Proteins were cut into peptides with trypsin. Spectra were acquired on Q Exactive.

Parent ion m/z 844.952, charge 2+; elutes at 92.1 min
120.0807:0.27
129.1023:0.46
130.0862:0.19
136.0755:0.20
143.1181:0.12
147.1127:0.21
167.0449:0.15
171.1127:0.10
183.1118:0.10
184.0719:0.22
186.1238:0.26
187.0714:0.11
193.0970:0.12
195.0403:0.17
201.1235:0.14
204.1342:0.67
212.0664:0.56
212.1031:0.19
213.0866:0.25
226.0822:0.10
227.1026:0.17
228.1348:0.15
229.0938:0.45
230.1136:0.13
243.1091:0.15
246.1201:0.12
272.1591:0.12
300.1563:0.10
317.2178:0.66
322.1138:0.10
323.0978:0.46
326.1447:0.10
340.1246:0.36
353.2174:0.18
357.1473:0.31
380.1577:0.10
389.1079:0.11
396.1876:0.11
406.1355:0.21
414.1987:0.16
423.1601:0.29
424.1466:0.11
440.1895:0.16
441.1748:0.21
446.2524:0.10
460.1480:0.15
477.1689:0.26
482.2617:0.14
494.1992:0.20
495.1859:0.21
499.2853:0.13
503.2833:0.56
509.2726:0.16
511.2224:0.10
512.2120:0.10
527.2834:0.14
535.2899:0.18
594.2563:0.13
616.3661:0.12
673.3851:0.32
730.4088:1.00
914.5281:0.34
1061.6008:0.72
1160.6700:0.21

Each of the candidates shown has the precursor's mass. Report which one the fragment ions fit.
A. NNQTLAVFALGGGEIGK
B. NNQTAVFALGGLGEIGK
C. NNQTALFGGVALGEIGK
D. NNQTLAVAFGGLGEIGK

Answer: B, NNQTAVFALGGLGEIGK.

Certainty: 99%
Peak identities: y1 = 147.1127, y2 = 204.1342, y3 = 317.2178, y4 = 446.2524, y5 = 503.2833, y6 = 616.3661, y7 = 673.3851, y8 = 730.4088, y10 = 914.5281, y11 = 1061.6008, y12 = 1160.6700, b2 = 229.0938, b3 = 357.1473, y1-H2O = 129.1023, y1-NH3 = 130.0862, y2-H2O = 186.1238, b2-NH3 = 212.0664, b3-NH3 = 340.1246, b4-H2O = 440.1895, b4-NH3 = 441.1748, b5-H2O = 511.2224, b5-NH3 = 512.2120, int AV-CO = 143.1181, int AV = 171.1127, int GE = 187.0714, int QT-H2O = 212.1031, int LGG = 228.1348, int QT = 230.1136, int NQ = 243.1091, int TAV = 272.1591, int LGE = 300.1563, F immonium = 120.0807